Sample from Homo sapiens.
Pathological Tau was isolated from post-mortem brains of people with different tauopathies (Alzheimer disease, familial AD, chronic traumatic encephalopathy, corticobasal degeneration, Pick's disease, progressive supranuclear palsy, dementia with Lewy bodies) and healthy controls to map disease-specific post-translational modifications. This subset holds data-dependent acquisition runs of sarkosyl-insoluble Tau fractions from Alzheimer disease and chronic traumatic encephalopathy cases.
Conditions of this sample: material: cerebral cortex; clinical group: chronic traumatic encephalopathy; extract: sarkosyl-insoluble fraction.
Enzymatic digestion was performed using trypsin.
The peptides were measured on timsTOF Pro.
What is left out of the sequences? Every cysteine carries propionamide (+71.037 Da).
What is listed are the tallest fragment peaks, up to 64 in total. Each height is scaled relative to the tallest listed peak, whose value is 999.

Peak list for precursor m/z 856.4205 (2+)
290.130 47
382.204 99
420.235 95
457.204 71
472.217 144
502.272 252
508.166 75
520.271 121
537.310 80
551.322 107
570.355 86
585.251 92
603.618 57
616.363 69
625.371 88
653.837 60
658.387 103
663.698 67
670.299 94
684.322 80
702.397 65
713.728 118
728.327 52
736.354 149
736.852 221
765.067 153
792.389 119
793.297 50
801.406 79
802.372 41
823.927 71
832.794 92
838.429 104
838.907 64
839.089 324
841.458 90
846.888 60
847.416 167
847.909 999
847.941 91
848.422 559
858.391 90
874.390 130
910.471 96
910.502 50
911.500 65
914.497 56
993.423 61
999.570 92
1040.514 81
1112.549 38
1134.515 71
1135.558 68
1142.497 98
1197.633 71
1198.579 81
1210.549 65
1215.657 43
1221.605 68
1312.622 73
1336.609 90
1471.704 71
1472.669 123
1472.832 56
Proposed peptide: QLSADSAEAHSLNVNR - probable
Modified residues: none
Formula: C69H114N24O27
Precursor mass error: -1.2 ppm
Bond coverage: 6 of 15
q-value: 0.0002
Species: Homo sapiens
Order not shown by the fragments: L2-A4, D5-A7, A9-H10, S11-L12, N13-R16
Peak assignments: {"precursor-NH3++": 847.91, "y4+": 502.27, "precursor-H2O++": 847.42, "y9++": 520.27, "y15++": 792.39, "b4-H2O+": 382.20, "y8+": 910.47, "b6-NH3+": 585.25, "y12+": 1312.62, "y6+": 702.40, "b12+": 1210.55, "b10-NH3+": 993.42, "b8+": 802.37}